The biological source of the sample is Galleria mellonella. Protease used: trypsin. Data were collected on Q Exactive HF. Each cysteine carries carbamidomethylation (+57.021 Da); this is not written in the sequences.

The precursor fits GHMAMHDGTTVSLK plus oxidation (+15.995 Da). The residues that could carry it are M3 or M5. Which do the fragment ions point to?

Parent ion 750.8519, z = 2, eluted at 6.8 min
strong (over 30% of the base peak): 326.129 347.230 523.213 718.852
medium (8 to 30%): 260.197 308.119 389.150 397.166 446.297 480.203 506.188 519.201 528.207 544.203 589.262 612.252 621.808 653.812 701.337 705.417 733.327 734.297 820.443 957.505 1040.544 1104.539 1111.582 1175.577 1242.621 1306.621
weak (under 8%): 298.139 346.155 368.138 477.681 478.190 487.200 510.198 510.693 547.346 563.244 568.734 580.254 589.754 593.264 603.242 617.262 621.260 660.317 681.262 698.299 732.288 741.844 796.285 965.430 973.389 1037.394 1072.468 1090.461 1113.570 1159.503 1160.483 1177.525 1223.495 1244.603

A modification at M5 accounts for b3 at 326.129, b4 at 397.166 and y11 at 1175.577, whereas one at M3 does not. Assigned site M5: GHMAM(ox)HDGTTVSLK.

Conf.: 99%
Annotated peaks: 260.20: y2; 347.23: y3; 446.30: y4; 547.35: y5; 705.42: y7; 820.44: y8; 957.51: y9; 1104.54: y10; 1175.58: y11; 1306.62: y12; 653.81: y12 2+; 326.13: b3; 397.17: b4; 544.20: b5; 681.26: b6; 796.29: b7; 477.68: b9 2+; 528.21: b10 2+; 621.26: b12 2+; 1040.54: y10-CH4SO; 1111.58: y11-CH4SO; 1242.62: y12-CH4SO; 621.81: y12-CH4SO 2+; 308.12: b3-H2O; 480.20: b5-CH4SO; 617.26: b6-CH4SO; 732.29: b7-CH4SO; 1037.39: b10-H2O; 519.20: b10-H2O 2+; 568.73: b11-H2O 2+; 1223.50: b12-H2O; 612.25: b12-H2O 2+; 718.85: precursor-CH4SO 2+; 741.84: precursor-H2O 2+